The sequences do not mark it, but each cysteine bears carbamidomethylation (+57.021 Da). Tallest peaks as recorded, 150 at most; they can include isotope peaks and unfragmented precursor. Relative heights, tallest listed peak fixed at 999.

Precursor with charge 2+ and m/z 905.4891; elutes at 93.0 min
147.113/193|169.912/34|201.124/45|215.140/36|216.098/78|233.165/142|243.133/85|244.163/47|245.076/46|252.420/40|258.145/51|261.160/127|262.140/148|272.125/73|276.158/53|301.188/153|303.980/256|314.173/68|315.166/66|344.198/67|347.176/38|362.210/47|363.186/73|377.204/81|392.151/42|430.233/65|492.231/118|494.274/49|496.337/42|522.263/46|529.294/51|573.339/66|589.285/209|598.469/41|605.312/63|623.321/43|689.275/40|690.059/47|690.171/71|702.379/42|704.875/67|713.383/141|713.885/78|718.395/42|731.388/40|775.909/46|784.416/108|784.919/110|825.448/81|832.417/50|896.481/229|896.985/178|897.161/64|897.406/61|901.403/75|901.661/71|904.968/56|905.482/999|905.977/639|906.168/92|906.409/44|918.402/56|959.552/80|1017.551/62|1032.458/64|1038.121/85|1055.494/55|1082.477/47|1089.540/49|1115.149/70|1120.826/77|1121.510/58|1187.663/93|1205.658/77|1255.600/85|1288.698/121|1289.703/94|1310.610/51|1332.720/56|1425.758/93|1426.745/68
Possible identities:
  LEAAHTDLLQLLESEK | 90%
Formula: C79H132N20O28; Calculated monoisotopic mass: 1808.9520 Da; Precursor mass error: +6.4 ppm; Cleavages seen: 12 of 15; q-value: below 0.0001; Source protein: Tubulin-specific chaperone A (TBCA, P48427); Precursor neutral mass: 1808.964 Da; Residues whose order the peaks leave open: L1-E2, D7-L8, L9-Q10
Annotation:
147.113	y1+
276.158	y2+
363.186	y3+
492.231	y4+
605.312	y5+
718.395	y6+
959.552	y8+
1187.663	y10+
1288.698	y11+
1425.758	y12+
713.383	y12++
784.416	y14++
243.133	b2+
314.173	b3+
522.263	b5+
623.321	b6+
1205.658	b11+
832.417	b15++
258.145	y2-H2O+
704.875	y12-NH3++
775.909	y14-NH3++
215.140	a2+
494.274	a5+
896.481	precursor-H2O++
905.482	precursor++
272.125	int. EAA
713.885	y12++ isotope
784.919	y14++ isotope
896.985	precursor-H2O++ isotope
905.977	precursor++ isotope
1289.703	y11+ isotope

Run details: The sample was obtained from Bos taurus. The sample: material: testes parenchyma. Peptides were produced with trypsin as the protease. Which instrument and fragmentation? Q Exactive and HCD.